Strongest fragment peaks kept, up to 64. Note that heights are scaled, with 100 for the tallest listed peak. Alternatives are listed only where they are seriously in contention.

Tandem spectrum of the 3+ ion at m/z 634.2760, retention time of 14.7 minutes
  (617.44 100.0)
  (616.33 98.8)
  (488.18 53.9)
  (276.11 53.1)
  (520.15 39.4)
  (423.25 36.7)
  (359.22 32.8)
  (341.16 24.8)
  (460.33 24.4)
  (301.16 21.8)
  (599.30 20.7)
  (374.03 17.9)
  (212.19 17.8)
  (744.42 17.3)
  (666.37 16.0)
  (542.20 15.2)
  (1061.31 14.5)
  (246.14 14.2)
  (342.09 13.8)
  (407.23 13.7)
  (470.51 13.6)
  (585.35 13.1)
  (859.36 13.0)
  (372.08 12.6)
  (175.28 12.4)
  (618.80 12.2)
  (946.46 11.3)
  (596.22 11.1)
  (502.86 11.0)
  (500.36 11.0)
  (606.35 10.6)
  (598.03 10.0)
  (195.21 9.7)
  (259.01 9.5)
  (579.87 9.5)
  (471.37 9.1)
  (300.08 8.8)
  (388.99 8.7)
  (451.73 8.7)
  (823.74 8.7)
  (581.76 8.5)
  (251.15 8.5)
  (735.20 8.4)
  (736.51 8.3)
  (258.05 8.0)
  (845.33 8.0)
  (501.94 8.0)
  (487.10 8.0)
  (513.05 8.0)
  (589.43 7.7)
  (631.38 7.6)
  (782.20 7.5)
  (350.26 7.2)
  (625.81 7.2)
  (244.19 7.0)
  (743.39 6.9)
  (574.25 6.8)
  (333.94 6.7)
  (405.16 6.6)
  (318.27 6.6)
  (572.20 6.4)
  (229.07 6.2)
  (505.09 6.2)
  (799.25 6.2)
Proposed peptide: HIVSNDSSDSDDEAQGPK
ID confidence: 0.99
Other contenders: none in contention
PTMs: none; Elemental formula: C75H117N23O35; Precursor mass error: -1.1 ppm; Share of listed intensity explained: 18%; Protein: Cytosolic phospholipase A2 (Pla2g4a, P47713); Neutral mass: 1899.806 Da; Order taken from the database: H1-I2, S4-N5, D12-E13, A14-Q15, P17-K18
Annotation: 244.19 = y2; 251.15 = b2; 276.11 = b5^2; 301.16 = y3; 333.94 = b6^2; 350.26 = b3; 500.36 = y5; 666.37 = b6; 744.42 = y7; 859.36 = y8; 946.46 = y9; 1061.31 = y10

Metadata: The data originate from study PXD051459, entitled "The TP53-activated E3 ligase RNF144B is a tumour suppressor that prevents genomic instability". Sample organism: Mus musculus. Conditions of this sample: material: oncogene-expressing (E1A, HRas G12V) mouse embryonic fibroblasts; genotype: Rnf144b knockdown (shRNA); medium: DMEM with 10% FBS. The proteins had been digested by trypsin. Recorded with HCD fragmentation (instrument: Orbitrap Eclipse). Fragment masses are of low resolution, good to about 0.5 m/z.